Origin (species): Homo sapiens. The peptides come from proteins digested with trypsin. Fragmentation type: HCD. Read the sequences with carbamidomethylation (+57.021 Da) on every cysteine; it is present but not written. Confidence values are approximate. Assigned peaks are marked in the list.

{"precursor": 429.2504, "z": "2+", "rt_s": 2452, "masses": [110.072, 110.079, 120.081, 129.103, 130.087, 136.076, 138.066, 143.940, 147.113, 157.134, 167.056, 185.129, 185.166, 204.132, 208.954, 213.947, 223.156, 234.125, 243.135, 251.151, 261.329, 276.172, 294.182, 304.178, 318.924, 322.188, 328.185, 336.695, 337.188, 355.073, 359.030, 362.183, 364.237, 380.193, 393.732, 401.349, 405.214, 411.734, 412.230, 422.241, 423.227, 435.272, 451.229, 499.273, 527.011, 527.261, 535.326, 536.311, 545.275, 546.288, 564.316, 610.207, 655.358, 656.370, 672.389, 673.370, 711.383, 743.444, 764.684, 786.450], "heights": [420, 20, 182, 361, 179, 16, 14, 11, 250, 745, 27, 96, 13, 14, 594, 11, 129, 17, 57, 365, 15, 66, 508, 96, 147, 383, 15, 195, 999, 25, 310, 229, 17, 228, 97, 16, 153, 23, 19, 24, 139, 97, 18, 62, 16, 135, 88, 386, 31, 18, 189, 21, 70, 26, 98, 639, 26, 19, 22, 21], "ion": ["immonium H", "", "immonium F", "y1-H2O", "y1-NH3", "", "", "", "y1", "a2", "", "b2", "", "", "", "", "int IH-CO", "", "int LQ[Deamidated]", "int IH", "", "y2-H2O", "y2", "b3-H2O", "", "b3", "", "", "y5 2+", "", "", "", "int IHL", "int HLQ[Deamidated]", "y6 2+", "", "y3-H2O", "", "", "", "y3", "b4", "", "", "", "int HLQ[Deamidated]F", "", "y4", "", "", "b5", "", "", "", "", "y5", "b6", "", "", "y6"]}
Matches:
#1 AIHLQ[Deamidated]FK	0.99
Chemical formula: C41H64N10O10
Precursor mass error: +6.5 ppm
Share of listed intensity explained: 76%
Observed mass: 856.486 Da
Residues whose order the peaks leave open: none